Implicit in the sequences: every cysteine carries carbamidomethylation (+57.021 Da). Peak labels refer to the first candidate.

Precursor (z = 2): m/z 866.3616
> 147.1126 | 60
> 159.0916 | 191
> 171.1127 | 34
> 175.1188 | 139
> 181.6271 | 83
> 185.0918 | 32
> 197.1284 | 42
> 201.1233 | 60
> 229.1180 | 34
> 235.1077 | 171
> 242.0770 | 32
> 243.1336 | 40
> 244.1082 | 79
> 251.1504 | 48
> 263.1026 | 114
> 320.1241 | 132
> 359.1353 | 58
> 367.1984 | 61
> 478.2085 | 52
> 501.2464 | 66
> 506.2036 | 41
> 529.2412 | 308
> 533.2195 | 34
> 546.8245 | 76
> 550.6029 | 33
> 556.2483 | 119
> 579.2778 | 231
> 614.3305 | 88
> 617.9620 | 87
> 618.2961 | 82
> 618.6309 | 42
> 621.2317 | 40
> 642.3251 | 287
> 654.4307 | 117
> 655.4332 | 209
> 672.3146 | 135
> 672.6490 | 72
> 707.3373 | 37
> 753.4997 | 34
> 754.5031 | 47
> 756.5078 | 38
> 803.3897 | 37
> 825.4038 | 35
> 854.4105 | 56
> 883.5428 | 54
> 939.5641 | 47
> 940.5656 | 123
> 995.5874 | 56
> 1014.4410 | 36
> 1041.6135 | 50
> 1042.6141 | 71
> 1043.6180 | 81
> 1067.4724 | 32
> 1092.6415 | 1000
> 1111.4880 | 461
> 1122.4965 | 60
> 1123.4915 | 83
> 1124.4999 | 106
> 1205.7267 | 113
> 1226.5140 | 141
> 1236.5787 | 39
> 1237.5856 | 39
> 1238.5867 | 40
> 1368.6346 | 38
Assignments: 147.1126: y(1) +K | 367.1984: y(3) +GY | 579.2778: y(5) +PD | 707.3373: y(6) +Q | 854.4105: y(7) +F | 1014.4410: y(8) +C | 1111.4880: y(9) +P | 556.2483: y(9)^2+ | 1226.5140: y(10) +D | 263.1026: b(2) +DF | 320.1241: b(3) +G | 506.2036: b(4) +W | 621.2317: b(5) +D | 235.1077: a(2) | 478.2085: a(4) | 359.1353: internal GWD | 533.2195: internal PCFQ | 159.0916: imm W
Possible identities:
1. DFGWDPCFQPDGYK | firm, 99%
PTMs: only the fixed ones
Theoretical neutral mass: 1730.7035 Da
Precursor error: +3.0 ppm
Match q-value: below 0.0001
Protein match: Inosine triphosphate pyrophosphatase (Itpa, A0A9J7G5M3)
Position in protein: 148-161
Taxon: Cricetulus griseus
Residues whose order the peaks leave open: D1-F2, P10-D11, G12-Y13

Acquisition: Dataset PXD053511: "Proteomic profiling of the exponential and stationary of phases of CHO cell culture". The biological material was derived from Cricetulus griseus. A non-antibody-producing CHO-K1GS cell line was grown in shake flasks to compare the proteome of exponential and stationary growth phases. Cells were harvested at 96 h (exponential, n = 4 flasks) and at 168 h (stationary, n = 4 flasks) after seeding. The sample: strain: CHO-K1GS (non-antibody producing); material: cell pellet; medium: CD FortiCHO with 4 mM L-glutamine; treatment: cycloheximide before harvest; dose: 100 µg/ml for 5 min; time: 96 h (exponential phase). Digestion enzyme: trypsin. Run on Orbitrap Eclipse, fragmented with HCD.